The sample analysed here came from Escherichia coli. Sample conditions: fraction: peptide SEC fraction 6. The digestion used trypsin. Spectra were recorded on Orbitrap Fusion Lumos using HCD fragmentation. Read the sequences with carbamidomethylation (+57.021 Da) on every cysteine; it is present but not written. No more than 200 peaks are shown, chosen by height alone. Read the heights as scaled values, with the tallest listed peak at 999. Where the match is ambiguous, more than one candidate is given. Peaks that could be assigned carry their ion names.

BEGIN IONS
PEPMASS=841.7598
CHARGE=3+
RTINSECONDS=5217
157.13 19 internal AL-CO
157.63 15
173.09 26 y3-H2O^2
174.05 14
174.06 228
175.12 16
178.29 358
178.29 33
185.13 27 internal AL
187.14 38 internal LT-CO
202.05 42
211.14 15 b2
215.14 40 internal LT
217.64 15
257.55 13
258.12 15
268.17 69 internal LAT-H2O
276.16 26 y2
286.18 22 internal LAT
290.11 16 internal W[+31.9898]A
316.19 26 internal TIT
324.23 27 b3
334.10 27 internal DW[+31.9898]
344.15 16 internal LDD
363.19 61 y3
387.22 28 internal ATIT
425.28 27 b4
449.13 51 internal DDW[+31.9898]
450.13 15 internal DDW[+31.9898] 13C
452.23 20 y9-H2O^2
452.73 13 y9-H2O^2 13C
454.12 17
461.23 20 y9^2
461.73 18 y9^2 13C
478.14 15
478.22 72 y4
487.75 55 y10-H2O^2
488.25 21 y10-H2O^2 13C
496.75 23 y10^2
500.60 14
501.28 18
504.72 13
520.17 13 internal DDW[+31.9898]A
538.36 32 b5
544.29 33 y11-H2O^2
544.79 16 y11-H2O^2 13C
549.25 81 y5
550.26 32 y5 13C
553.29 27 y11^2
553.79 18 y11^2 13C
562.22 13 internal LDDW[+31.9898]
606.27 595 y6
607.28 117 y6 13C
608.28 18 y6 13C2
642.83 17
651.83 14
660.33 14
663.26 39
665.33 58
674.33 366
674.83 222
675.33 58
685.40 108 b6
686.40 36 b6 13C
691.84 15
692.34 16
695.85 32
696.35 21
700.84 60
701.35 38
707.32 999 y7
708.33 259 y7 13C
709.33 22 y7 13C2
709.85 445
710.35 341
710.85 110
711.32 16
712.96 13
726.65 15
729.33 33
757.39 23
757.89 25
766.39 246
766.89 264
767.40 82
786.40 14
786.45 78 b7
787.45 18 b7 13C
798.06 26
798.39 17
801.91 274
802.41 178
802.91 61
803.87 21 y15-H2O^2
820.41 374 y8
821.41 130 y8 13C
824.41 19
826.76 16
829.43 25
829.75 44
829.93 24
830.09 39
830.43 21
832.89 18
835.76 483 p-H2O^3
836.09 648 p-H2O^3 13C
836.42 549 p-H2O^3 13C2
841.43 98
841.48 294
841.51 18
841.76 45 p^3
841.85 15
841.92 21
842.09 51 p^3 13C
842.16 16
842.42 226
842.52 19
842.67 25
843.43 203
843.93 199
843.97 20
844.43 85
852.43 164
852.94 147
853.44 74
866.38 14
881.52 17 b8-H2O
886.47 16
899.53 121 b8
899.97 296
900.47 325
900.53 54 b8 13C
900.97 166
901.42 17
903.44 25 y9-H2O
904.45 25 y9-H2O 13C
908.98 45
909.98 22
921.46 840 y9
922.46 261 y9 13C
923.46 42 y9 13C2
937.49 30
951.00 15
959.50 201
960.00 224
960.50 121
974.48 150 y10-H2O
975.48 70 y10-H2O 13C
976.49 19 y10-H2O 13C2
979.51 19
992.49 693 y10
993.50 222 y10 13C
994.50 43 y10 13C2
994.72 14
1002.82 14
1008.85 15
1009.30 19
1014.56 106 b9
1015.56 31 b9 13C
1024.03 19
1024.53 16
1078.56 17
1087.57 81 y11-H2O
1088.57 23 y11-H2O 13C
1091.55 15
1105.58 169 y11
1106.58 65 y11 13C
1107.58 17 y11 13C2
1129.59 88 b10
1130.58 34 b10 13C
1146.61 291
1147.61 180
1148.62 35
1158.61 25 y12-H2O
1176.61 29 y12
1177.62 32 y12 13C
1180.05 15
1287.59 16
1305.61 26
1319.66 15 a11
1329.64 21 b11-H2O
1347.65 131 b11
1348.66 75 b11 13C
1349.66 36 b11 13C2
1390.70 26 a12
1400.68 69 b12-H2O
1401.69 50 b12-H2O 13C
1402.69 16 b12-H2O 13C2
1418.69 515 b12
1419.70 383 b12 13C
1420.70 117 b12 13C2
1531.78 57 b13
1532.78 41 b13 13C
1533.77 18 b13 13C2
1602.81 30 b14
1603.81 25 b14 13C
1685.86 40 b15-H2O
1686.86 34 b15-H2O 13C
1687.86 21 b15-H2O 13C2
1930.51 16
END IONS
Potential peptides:
1) LPLTLM[+15.9949]TLDDW[+31.9898]ALATITGADSEK, probability 85%
2) PLLTLM[+15.9949]TLDDW[+31.9898]ALATITGADSEK, probability 5%
The order of two neighbouring residues is in doubt.
Modified residues: oxidation on M6 and dioxidation on W11
Theoretical neutral mass: 2522.2462 Da
Matched intensity: 57%
Bond coverage: 20 of 22
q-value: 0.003
Protein's organism: Escherichia coli
Measured neutral mass: 2522.258 Da
Order not fixed by the main ion series: L1-P2, E22-K23